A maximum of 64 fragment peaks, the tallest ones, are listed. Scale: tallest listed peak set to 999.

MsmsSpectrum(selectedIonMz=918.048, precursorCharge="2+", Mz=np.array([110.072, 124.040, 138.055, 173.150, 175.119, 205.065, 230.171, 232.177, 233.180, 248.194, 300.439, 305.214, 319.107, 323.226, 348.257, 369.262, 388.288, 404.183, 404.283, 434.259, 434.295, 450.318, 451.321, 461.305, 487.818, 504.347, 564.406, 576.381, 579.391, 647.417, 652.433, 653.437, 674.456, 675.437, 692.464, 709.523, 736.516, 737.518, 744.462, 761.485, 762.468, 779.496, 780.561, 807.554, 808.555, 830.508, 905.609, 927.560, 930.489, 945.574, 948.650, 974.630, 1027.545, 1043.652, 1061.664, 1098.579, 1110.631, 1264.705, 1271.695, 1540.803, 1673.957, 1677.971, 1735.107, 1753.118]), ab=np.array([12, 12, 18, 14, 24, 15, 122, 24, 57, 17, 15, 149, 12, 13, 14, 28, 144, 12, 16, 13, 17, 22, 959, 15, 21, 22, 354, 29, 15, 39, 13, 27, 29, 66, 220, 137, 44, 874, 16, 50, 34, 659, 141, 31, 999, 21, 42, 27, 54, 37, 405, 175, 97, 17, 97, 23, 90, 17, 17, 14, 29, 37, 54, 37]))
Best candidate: (tmtpro)-K(tmtpro)APC(triox)SQIK(tmtpro), probability 90%
PTMs: a TMTpro tag on the N-terminus, a TMTpro tag on K1, trioxidation on C4 and a TMTpro tag on K8 | Molecular formula: C61[13C]21H142N14[15N]6O23S | Theoretical neutral mass: 1834.0804 Da | Intensity explained: 72% | Bond coverage: 7 of 7 | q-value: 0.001 | Observed mass: 1834.081 Da
Fragment ions: 451.321 (y1) | 564.406 (y2) | 692.464 (y3) | 779.496 (y4) | 930.489 (y5) | 1027.545 (y6) | 1098.579 (y7) | 737.518 (b1) | 808.555 (b2) | 905.609 (b3) | 1271.695 (b6) | 434.295 (y1-17) | 674.456 (y3-18) | 675.437 (y3-17) | 761.485 (y4-18) | 762.468 (y4-17) | 709.523 (a1) | 780.561 (a2) | 305.214 (cleaved tag)

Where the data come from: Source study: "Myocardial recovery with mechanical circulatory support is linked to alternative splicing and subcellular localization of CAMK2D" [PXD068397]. Source species: Homo sapiens. Proteins were digested with trypsin. The mass spectrometer was Q Exactive HF-X. Multiply charged fragments may be listed at their singly charged m/z, since the data were charge-deconvoluted.